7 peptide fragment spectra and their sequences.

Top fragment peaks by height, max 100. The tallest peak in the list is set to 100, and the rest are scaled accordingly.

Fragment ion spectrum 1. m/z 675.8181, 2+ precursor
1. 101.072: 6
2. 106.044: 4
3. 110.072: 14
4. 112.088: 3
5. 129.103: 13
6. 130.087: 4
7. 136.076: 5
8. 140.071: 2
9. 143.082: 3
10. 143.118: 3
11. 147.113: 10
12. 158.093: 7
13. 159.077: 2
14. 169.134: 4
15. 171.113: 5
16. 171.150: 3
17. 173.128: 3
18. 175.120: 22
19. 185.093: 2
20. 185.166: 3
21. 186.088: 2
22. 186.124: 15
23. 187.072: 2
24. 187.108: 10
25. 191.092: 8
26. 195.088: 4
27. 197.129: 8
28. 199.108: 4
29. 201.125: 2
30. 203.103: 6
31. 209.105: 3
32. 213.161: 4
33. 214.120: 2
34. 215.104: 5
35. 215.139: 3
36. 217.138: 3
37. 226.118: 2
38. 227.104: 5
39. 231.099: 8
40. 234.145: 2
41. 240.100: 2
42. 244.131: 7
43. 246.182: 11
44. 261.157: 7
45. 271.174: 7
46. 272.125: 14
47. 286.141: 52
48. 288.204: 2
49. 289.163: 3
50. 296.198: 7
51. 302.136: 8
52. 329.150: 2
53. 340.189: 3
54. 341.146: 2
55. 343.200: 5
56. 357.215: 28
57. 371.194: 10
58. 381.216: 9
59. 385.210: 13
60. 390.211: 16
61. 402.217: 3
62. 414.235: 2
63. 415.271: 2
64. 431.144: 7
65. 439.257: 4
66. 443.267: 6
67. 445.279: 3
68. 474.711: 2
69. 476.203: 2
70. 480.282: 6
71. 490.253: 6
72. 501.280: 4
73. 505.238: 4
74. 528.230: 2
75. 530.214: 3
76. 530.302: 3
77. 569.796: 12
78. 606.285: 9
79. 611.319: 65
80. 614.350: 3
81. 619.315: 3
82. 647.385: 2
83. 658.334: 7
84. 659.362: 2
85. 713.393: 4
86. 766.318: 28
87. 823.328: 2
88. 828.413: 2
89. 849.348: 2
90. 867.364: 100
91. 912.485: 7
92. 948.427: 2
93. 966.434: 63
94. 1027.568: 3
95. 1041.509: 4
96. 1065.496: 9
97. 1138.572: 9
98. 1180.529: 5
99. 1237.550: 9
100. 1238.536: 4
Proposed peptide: IGDVVTC[+57.0215]TDTGGR
Certainty: 99%
Other possibilities: none in contention
Molecular formula: C53H91N17O22S | Precursor error: -2.1 ppm | Protein: Xaa-Pro dipeptidase (pepQ, A0ABY3Z091) | Protein positions: 338-350
Annotated peaks: {"immonium R-NH3": 112.09, "a2": 143.12, "y1-NH3": 158.09, "TG internal": 159.08, "b2": 171.11, "VT-CO internal": 173.13, "y1": 175.12, "DV-CO internal": 187.11, "VT internal": 201.13, "DV internal": 215.10, "GDV internal": 272.13, "b3": 286.14, "y3": 289.16, "a4": 357.22, "GDVV internal": 371.19, "b4": 385.21, "y4": 390.21, "y9-H2O++": 474.71, "y5": 505.24, "y6": 606.29, "y7": 766.32, "y8-H2O": 849.35, "y8": 867.36, "y9-H2O": 948.43, "y9": 966.43, "y10": 1065.50, "y11": 1180.53, "y12": 1237.55}

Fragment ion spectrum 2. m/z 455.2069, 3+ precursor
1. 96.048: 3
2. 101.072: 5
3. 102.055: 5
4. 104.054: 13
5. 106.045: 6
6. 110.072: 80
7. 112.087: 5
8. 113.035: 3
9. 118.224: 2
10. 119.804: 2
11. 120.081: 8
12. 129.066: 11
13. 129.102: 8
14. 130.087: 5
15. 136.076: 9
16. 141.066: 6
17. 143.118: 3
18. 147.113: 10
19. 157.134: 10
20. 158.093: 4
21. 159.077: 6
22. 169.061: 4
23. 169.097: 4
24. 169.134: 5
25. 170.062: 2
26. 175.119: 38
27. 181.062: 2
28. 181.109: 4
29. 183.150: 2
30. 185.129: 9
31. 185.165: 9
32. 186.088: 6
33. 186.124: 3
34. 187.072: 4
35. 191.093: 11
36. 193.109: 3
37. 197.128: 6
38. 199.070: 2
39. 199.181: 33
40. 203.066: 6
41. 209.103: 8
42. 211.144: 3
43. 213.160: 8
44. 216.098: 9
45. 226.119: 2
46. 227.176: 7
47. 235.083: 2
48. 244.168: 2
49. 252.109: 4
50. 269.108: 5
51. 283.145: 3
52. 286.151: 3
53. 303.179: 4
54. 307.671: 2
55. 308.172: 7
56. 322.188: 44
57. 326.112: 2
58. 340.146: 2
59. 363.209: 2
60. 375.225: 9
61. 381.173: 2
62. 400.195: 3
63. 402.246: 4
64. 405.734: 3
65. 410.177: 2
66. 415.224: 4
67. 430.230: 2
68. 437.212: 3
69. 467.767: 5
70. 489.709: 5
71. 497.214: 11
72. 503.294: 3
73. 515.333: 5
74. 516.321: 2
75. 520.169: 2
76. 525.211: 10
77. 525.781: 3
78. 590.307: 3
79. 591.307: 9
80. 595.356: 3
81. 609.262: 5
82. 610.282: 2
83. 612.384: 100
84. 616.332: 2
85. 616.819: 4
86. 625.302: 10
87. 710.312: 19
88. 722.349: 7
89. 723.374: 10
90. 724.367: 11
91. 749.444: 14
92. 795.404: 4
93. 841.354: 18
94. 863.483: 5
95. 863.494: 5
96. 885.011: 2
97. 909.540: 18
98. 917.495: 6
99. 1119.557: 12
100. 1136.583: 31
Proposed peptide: TNVAHMTGDDFR
Certainty: 99%
Other possibilities: none in contention
Molecular formula: C56H86N18O20S | Precursor error: +0.2 ppm | Protein: Isocitrate dehydrogenase [NADP] (icd2, A0ABY3ZAJ5) | Protein positions: 171-182
Annotated peaks: {"immonium M": 104.05, "immonium H": 110.07, "immonium R-NH3": 112.09, "immonium F": 120.08, "y1-NH3": 158.09, "y1": 175.12, "b2-NH3": 199.07, "b2": 216.10, "VAH internal": 308.17, "y2": 322.19, "AHM internal": 340.15, "y3": 437.21, "y8++": 489.71, "y5": 609.26, "y6": 710.31, "y7": 841.35}

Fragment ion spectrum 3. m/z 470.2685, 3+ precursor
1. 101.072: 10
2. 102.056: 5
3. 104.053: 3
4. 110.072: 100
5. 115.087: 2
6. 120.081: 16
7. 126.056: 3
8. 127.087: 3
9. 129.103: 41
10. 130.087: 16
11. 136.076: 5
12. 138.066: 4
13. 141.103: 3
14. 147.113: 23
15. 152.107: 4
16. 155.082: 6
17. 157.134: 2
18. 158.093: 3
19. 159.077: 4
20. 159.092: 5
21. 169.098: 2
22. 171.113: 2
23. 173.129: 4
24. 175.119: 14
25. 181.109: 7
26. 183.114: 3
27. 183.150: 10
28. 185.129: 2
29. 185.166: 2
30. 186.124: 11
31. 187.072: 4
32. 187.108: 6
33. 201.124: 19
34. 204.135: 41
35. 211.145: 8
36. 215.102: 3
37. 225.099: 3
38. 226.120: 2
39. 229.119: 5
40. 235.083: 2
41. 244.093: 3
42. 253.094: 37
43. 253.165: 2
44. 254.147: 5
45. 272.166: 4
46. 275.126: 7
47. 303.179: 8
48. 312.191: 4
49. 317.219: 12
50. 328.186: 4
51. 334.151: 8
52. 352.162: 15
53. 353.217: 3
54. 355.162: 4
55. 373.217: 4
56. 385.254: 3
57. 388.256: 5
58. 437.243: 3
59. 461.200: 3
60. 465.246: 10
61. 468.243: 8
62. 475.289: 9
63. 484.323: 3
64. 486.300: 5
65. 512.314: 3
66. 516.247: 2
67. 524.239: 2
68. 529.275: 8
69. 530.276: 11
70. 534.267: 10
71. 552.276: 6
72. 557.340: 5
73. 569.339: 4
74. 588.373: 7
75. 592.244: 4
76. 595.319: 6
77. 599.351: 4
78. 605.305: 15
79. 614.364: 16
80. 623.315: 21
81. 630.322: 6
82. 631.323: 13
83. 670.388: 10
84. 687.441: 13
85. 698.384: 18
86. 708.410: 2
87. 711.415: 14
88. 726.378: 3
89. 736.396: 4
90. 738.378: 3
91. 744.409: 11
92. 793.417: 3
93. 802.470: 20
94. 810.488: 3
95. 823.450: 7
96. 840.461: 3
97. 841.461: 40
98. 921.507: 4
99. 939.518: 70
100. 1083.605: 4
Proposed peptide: LRLEGEPGALTPR
Certainty: 90%
Other possibilities: none in contention
Molecular formula: C61H105N19O19 | Precursor error: +0.2 ppm | Protein: Transcription termination factor Rho (rho, A0ABY3YY75) | Protein positions: 400-412
Annotated peaks: {"immonium E": 102.06, "b2-NH3++": 127.09, "y1-NH3": 158.09, "y1": 175.12, "b2-NH3": 253.17, "y3": 373.22, "a4": 484.32, "y4": 486.30, "b4": 512.31, "y5": 557.34, "b5": 569.34, "y6": 614.36, "a6": 670.39, "b6": 698.38, "y7": 711.42, "y8": 840.46}

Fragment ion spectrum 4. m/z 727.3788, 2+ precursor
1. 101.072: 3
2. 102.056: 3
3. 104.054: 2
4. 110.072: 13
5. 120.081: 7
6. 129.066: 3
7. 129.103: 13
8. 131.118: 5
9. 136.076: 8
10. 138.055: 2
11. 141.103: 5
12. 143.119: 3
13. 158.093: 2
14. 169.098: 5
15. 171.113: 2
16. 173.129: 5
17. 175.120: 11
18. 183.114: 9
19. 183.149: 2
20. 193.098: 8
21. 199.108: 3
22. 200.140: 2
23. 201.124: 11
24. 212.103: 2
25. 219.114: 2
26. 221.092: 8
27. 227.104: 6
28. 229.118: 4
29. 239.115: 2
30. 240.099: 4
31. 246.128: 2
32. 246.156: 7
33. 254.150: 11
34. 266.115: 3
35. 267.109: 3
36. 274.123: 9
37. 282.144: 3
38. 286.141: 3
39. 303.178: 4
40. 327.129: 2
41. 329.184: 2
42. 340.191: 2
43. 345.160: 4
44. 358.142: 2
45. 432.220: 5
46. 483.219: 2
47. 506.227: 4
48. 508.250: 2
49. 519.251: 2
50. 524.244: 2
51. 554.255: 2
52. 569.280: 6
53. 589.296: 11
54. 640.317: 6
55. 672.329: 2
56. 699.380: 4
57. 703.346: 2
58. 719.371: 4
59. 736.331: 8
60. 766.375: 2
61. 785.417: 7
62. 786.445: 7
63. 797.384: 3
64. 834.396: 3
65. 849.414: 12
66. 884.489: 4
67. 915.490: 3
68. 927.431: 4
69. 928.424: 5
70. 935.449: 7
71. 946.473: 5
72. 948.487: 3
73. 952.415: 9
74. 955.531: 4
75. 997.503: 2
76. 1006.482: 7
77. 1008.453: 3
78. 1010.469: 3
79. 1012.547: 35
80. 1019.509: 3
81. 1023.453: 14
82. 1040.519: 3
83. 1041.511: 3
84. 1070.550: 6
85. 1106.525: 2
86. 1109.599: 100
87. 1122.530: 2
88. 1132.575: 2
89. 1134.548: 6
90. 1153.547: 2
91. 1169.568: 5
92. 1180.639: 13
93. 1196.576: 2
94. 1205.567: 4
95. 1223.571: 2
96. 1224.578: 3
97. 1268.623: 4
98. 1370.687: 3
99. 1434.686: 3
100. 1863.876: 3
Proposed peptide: LC[+57.0215]APPEAEQAVLR
Certainty: 99%
Other possibilities: none in contention
Molecular formula: C62H104N18O20S | Precursor error: +2.4 ppm | Protein: DUF1266 domain-containing protein (SRIMR7_06845, A0ABY3YV02) | Protein positions: 281-293
Annotated peaks: {"immonium Q": 101.07, "immonium E": 102.06, "y1-NH3": 158.09, "y1": 175.12, "a2": 246.13, "b2": 274.12, "b3": 345.16, "y7": 786.45, "y8": 915.49, "y9": 1012.55, "y10": 1109.60, "y11": 1180.64}

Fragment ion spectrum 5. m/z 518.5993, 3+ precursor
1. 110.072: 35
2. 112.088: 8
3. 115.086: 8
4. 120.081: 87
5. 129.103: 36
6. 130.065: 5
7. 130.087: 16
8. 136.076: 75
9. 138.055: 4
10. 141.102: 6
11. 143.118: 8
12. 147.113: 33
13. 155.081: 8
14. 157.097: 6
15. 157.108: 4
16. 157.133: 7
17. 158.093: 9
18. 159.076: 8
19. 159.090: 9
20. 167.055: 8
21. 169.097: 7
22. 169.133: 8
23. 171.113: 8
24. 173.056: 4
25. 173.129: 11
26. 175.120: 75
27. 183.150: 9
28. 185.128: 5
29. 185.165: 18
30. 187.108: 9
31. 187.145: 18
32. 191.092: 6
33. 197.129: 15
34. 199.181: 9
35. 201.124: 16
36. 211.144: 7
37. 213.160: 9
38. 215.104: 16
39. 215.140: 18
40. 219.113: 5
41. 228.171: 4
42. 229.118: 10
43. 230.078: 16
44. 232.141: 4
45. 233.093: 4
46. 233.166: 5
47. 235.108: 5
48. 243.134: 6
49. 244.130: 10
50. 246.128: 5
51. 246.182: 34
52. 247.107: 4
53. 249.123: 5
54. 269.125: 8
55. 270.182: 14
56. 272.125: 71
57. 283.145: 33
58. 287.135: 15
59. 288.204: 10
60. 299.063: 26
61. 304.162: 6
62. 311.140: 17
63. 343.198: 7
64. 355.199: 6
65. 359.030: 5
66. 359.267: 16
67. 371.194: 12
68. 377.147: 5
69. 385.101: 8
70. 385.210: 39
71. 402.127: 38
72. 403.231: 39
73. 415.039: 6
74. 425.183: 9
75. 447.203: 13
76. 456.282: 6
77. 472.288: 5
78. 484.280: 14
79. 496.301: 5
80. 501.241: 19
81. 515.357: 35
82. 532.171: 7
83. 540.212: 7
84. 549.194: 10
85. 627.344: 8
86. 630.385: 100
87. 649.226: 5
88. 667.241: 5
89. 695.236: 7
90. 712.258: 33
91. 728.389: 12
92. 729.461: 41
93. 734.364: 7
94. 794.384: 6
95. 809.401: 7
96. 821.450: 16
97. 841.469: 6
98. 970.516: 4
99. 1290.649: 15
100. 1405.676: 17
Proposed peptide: YFNDGDIVDGVIVK
Certainty: 99%
Other possibilities: none in contention
Molecular formula: C71H108N16O23 | Precursor error: -0.8 ppm | Protein: S1 motif domain-containing protein (SRIMR7_31195, A0ABY3Z946) | Protein positions: 35-48
Annotated peaks: {"immonium F": 120.08, "y1-H2O": 129.10, "y1-NH3": 130.09, "immonium Y": 136.08, "y1": 147.11, "y2-H2O": 228.17, "y2": 246.18, "GVI internal": 270.18, "VDG internal": 272.13, "a2": 283.15, "b2": 311.14, "y3": 359.27, "VDGV internal": 371.19, "FND internal": 377.15, "GDIV internal": 385.21, "NDGD internal": 402.13, "b3": 425.18, "y5": 515.36, "b4": 540.21, "y6": 630.39, "b6-NH3": 695.24, "b6": 712.26, "y7": 729.46}

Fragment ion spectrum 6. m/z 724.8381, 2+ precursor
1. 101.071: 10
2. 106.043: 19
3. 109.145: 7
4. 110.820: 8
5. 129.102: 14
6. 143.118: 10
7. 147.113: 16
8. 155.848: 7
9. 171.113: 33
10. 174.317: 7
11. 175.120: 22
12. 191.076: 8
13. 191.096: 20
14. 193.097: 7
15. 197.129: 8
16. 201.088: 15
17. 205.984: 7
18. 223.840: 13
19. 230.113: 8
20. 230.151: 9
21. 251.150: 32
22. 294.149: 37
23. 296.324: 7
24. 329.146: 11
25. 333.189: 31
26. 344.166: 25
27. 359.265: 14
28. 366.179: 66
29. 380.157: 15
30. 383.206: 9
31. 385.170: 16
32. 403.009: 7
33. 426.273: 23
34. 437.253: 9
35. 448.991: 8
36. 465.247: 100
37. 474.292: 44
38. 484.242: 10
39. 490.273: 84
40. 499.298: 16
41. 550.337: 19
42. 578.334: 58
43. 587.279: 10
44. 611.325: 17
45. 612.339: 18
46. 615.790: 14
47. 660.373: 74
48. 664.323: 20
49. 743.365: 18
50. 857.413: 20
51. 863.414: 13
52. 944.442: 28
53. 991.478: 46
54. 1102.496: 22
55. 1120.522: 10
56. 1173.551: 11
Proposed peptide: AEQEGAAQTADTTR
Certainty: 90%
Other possibilities: none in contention
Molecular formula: C56H93N19O26 | Precursor error: +5.3 ppm | Protein: Teichoic acids export ATP-binding protein TagH (tagH1, A0ABY3YUQ0) | Protein positions: 2-15
Annotated peaks: {"immonium Q": 101.07, "y1": 175.12, "b2": 201.09, "b3": 329.15, "y12-H2O++": 615.79, "y6": 664.32, "y8": 863.41, "y10": 991.48, "y11-H2O": 1102.50, "y11": 1120.52}

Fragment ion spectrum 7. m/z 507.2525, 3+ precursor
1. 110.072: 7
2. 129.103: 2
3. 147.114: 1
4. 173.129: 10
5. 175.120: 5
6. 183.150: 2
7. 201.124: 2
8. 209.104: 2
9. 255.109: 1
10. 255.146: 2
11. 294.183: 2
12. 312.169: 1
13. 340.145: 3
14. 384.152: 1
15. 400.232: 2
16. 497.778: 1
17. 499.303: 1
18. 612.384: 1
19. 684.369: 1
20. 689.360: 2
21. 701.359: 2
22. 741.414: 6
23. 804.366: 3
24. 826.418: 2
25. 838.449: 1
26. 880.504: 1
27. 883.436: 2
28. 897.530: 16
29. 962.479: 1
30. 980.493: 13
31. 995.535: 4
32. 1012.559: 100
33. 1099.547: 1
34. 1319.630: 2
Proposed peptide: SLMAHPGHSANLER
Certainty: 90%
Other possibilities: none in contention
Molecular formula: C63H102N22O20S | Precursor error: -0.3 ppm | Protein: Decarbamoylnovobiocin carbamoyltransferase (novN, A0ABY3YVV6) | Protein positions: 400-413
Annotated peaks: {"immonium H": 110.07, "a2": 173.13, "y1": 175.12, "b2": 201.12, "MAH internal": 340.15, "y6": 689.36, "y7": 826.42, "y8": 883.44, "y9-H2O": 962.48, "y9": 980.49, "y10-H2O": 1099.55, "y12": 1319.63}

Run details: Derived from Streptomyces rimosus subsp. rimosus. The peptides come from proteins digested with trypsin. Mass spectrometer: Q Exactive HF. Fragment peaks have been charge-reduced to 1+ wherever their charge could be determined.